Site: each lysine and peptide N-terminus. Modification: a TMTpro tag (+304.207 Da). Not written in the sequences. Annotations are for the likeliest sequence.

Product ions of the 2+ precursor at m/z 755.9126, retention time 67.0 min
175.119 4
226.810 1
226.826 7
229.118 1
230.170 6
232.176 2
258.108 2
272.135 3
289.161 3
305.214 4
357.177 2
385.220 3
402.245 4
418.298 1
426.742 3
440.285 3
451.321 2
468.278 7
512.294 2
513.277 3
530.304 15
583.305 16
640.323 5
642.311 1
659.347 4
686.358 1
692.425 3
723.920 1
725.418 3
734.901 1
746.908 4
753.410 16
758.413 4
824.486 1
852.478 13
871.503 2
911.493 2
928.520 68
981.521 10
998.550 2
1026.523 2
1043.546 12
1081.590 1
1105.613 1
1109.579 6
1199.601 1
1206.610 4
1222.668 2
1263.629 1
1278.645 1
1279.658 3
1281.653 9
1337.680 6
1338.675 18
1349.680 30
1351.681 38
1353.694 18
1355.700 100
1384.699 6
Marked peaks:
928.520 → y9
753.410 → b4
583.305 → b2
530.304 → y5
852.478 → b5
1043.546 → y10
981.521 → b6
468.278 → b1
1109.579 → b7
640.323 → b3
746.908 → precursor-H2O^2+
175.119 → y1
659.347 → y6
305.214 → tag ion
402.245 → y4
758.413 → y7
725.418 → a4
289.161 → y3
513.277 → y5-NH3
440.285 → a1
385.220 → y4-NH3
272.135 → y3-NH3
871.503 → y8
357.177 → int(VEQ)
258.108 → int(EQ)
911.493 → y9-NH3
1222.668 → b8
1026.523 → y10-NH3
824.486 → a5
1081.590 → a7
229.118 → int(VE)
Sequences that fit: {"YDGLVEQLGGR": 0.99}
Mods: only the fixed ones
Elemental formula: C60[13C]7H108N16[15N]2O21
Calculated monoisotopic mass: 1509.8112 Da
Precursor mass error: -0.4 ppm
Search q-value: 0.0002

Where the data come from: The proteins had been digested by trypsin. Spectra were acquired on Orbitrap Fusion Lumos.